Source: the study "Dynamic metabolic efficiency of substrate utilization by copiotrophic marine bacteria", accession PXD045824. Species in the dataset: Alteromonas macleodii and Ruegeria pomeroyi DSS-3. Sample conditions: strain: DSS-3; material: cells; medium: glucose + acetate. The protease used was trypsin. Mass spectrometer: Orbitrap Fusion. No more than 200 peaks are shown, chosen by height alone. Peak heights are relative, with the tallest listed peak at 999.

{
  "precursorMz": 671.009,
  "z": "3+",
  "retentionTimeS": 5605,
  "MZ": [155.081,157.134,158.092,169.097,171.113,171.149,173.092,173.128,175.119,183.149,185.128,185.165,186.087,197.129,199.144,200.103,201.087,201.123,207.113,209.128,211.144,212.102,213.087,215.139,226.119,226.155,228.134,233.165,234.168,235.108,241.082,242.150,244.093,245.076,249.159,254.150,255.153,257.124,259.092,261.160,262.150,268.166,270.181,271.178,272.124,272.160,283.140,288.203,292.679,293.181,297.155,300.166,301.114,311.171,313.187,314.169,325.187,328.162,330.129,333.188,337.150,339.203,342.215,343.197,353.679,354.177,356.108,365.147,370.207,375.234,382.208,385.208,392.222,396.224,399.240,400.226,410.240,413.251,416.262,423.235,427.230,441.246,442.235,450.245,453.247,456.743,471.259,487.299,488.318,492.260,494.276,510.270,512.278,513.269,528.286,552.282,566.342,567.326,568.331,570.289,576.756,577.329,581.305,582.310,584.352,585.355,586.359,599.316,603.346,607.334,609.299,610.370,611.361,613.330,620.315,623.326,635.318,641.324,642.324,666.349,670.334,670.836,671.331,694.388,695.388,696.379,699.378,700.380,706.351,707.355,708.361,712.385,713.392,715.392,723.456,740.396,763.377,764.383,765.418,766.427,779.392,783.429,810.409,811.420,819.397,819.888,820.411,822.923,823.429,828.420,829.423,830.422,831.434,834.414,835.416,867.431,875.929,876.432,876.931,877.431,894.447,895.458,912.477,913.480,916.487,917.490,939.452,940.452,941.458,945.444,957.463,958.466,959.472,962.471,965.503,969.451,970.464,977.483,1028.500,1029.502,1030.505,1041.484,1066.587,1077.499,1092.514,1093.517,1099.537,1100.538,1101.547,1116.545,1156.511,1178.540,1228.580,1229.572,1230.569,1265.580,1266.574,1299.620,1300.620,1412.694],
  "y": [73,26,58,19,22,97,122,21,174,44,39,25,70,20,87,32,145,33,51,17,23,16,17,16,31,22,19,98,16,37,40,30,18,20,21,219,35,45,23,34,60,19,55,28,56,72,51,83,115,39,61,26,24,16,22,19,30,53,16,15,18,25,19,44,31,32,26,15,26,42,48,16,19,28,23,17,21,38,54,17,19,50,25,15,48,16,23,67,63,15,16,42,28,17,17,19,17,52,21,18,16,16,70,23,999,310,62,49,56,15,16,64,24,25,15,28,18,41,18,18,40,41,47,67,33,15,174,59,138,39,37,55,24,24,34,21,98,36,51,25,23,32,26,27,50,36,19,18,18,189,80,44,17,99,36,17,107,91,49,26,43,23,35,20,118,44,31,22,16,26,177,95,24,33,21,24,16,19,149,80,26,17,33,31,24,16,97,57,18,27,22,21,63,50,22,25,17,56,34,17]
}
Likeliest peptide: ATVAGAGALAEAAEEDPAQLR [high, 99%]
Mods: none
Monoisotopic mass: 2010.0018 Da
Explained intensity: 59%
Backbone bonds with an ion: 17 of 20
Protein: Pyrroline-5-carboxylate reductase (proC, Q5LUZ1)
Protein positions: 213-233
Assigned peaks: 175.119 y1, 288.203 y2, 416.262 y3, 487.299 y4, 584.352 y5, 292.679 y5++, 699.378 y6, 828.420 y7, 957.463 y8, 1028.500 y9, 1099.537 y10, 1228.580 y11, 1299.620 y12, 1412.694 y13, 173.092 b2, 272.160 b3, 343.197 b4, 471.259 b6, 599.316 b8, 783.429 b10, 912.477 b11, 158.092 y1-NH3, 271.178 y2-NH3, 567.326 y5-NH3, 810.409 y7-H2O, 939.452 y8-H2O, 155.081 b2-H2O, 254.150 b3-H2O, 325.187 b4-H2O, 382.208 b5-H2O, 453.247 b6-H2O, 510.270 b7-H2O, 581.305 b8-H2O, 694.388 b9-H2O, 765.418 b10-H2O, 965.503 b12-H2O, 157.134 internal-AL-CO, 169.097 internal-PA, 171.113 internal-VA, 173.128 internal-TV-CO, 185.128 internal-AL, 186.087 internal-GAG, 200.103 internal-AQ, 201.087 internal-AE, 201.123 internal-TV, 213.087 internal-DP, 228.134 internal-VAG, 241.082 internal-EE-H2O, 242.150 internal-QL, 245.076 internal-ED, 257.124 internal-AGAG, 259.092 internal-EE, 272.124 internal-AEA, 297.155 internal-PAQ, 313.187 internal-AQL, 314.169 internal-LAE, 330.129 internal-AEE, 385.208 internal-ALAE, 410.240 internal-PAQL, 255.153 b3-H2O isotope, 293.181 y5++ isotope, 568.331 y5-NH3 isotope, 582.310 b8-H2O isotope, 585.355 y5 isotope, 586.359 y5 2nd isotope, 695.388 b9-H2O isotope, 700.380 y6 isotope, 766.427 b10-H2O isotope, 811.420 y7-H2O isotope, 829.423 y7 isotope, 830.422 y7 2nd isotope, 913.480 b11 isotope, 940.452 y8-H2O isotope, 941.458 y8-H2O 2nd isotope, 958.466 y8 isotope, 959.472 y8 2nd isotope, 1029.502 y9 isotope, 1030.505 y9 2nd isotope, 1100.538 y10 isotope, 1101.547 y10 2nd isotope, 1300.620 y12 isotope